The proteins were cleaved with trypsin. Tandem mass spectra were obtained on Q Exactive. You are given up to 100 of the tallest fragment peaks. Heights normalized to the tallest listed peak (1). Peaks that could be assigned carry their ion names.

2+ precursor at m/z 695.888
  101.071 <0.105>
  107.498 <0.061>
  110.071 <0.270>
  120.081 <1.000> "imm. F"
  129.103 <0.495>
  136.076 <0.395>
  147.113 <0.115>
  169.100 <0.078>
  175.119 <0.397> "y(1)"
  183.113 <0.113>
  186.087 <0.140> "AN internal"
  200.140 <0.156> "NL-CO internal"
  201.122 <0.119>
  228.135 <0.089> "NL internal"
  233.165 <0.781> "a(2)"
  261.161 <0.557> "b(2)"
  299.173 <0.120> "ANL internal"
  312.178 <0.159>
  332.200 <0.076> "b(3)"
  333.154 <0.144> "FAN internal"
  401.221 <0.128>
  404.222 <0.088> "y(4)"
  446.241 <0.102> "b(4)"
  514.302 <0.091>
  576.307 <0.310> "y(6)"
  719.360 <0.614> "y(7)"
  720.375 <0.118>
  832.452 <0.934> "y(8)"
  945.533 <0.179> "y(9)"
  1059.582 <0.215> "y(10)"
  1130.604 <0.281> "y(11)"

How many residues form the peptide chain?
The peptide is 13 residues long.

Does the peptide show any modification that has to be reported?
Yes, this peptide has methylation on E7.

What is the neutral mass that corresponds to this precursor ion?
Neutral mass = 2 × (m/z − 1.00728) = 1389.761 Da.

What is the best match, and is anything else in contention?
* LFANLLE(me)TAGATR, fairly confident, 90%

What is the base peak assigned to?
m/z 120.081 is due to imm. F, that is, the immonium ion of phenylalanine.

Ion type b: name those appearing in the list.
b2, b3 and b4.